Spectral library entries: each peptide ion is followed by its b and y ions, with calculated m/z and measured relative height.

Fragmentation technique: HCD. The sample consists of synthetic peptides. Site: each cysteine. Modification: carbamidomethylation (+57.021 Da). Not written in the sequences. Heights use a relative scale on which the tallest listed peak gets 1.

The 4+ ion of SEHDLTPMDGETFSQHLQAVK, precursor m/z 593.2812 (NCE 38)
<pre>
147.113;0.938 <y1>,
159.113;0.050 <y3 2+>,
217.082;0.066 <b2>,
246.181;0.208 <y2>,
317.218;0.287 <y3>,
354.141;0.327 <b3>,
390.680;0.085 <b7 2+>,
445.277;0.215 <y4>,
455.759;0.080 <y8 2+>,
469.168;1.000 <b4>,
529.293;0.247 <y9 2+>,
558.361;0.243 <y5>,
582.252;0.467 <b5>,
672.849;0.075 <y12 2+>,
683.299;0.456 <b6>,
695.420;0.290 <y6>,
730.362;0.165 <y13 2+>,
910.510;0.503 <y8>,
1057.579;0.164 <y9>,
1158.627;0.150 <y10>
</pre>

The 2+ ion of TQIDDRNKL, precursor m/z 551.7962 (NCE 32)
<pre>
132.102;0.015 <y1>,
230.114;0.769 <b2>,
260.197;0.025 <y2>,
323.188;0.013 <y5 2+>,
343.198;0.032 <b3>,
374.240;0.008 <y3>,
380.701;0.015 <y6 2+>,
437.243;0.052 <y7 2+>,
458.225;0.011 <b4>,
486.249;0.031 <b8 2+>,
501.272;0.047 <y8 2+>,
530.341;0.118 <y4>,
573.251;0.011 <b5>,
645.368;0.331 <y5>,
729.353;0.016 <b6>,
760.395;0.558 <y6>,
843.396;0.033 <b7>,
873.479;1.000 <y7>,
971.490;0.018 <b8>,
1001.537;0.027 <y8>
</pre>

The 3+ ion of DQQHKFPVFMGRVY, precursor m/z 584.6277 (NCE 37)
<pre>
182.081;0.146 <y1>,
244.093;0.185 <b2>,
281.150;0.024 <y2>,
372.151;0.049 <b3>,
386.694;0.009 <y6 2+>,
392.690;0.067 <b6 2+>,
437.251;0.012 <y3>,
441.217;0.076 <b7 2+>,
484.755;0.032 <y8 2+>,
490.751;0.027 <b8 2+>,
494.272;0.311 <y4>,
509.210;0.116 <b4>,
558.289;0.010 <y9 2+>,
625.313;0.508 <y5>,
637.305;0.142 <b5>,
736.367;0.015 <b12 2+>,
772.381;1.000 <y6>,
784.374;0.183 <b6>,
871.449;0.194 <y7>,
881.426;0.016 <b7>,
968.502;0.215 <y8>,
980.495;0.017 <b8>,
1115.571;0.054 <y9>,
1243.666;0.022 <y10>
</pre>

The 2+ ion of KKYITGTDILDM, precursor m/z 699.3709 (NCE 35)
<pre>
150.058;0.668 <y1>,
257.197;0.218 <b2>,
265.085;1.000 <y2>,
378.169;0.095 <y3>,
396.734;0.016 <b7 2+>,
420.261;0.136 <b3>,
454.248;0.727 <b8 2+>,
491.253;0.017 <y4>,
510.790;0.188 <b9 2+>,
533.345;0.289 <b4>,
567.332;0.061 <b10 2+>,
624.845;0.150 <b11 2+>,
634.392;0.156 <b5>,
691.414;0.033 <b6>,
792.461;0.081 <b7>,
865.397;0.011 <y8>,
907.488;0.589 <b8>,
1020.572;0.498 <b9>,
1133.656;0.164 <b10>,
1248.683;0.064 <b11>
</pre>

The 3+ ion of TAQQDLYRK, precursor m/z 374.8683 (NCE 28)
<pre>
147.113;0.423 <y1>,
173.092;0.603 <b2>,
290.184;0.381 <y4 2+>,
411.727;0.222 <y6 2+>,
466.277;0.723 <y3>,
475.756;0.455 <y7 2+>,
511.275;1.000 <y8 2+>,
579.361;0.357 <y4>,
694.388;0.669 <y5>,
822.447;0.605 <y6>
</pre>

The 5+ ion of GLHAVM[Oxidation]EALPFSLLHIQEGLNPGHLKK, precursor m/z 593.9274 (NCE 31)
<pre>
147.113;0.324 <y1>,
171.113;0.153 <b2>,
263.179;0.023 <y4 2+>,
275.208;0.133 <y2>,
308.172;0.114 <b3>,
313.160;0.059 <b6 2+>,
340.216;0.215 <y6 2+>,
377.681;0.383 <b7 2+>,
379.209;0.117 <b4>,
388.292;0.051 <y3>,
397.238;0.093 <y7 2+>,
413.200;0.515 <b8 2+>,
469.742;0.080 <b9 2+>,
478.277;0.161 <b5>,
482.290;0.046 <y9 2+>,
518.268;0.033 <b10 2+>,
525.351;0.045 <y4>,
582.372;0.042 <y5>,
595.344;0.220 <y16 3+>,
610.841;0.043 <y11 2+>,
625.313;0.191 <b6>,
644.367;0.146 <y17 3+>,
667.383;0.136 <y12 2+>,
676.718;1.000 <y18 3+>,
679.425;0.393 <y6>,
714.413;0.071 <y19 3+>,
735.912;0.218 <y13 2+>,
754.355;0.362 <b7>,
792.454;0.119 <y14 2+>,
793.468;0.166 <y7>,
825.392;0.689 <b8>,
892.513;0.409 <y16 2+>,
938.476;0.264 <b9>,
963.573;0.105 <y9>,
966.047;0.236 <y17 2+>,
1092.616;0.092 <y10>,
1220.675;0.072 <y11>
</pre>

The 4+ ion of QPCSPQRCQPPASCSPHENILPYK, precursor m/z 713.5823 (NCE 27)
<pre>
147.113;0.215 <y1>,
226.119;0.116 <b2>,
310.176;0.068 <y2>,
407.229;0.571 <y3>,
427.701;0.054 <b7 2+>,
507.716;0.098 <b8 2+>,
555.801;0.076 <y9 2+>,
570.615;0.671 <y15 3+>,
599.317;0.086 <y10 2+>,
679.332;0.089 <y11 2+>,
704.316;0.122 <b12 2+>,
718.679;0.070 <y18 3+>,
722.848;0.087 <y12 2+>,
758.367;0.049 <y13 2+>,
793.716;0.628 <y20 3+>,
806.893;0.686 <y14 2+>,
822.727;0.210 <y21 3+>,
855.419;1.000 <y15 2+>,
876.070;0.122 <y22 3+>,
1110.594;0.107 <y9>
</pre>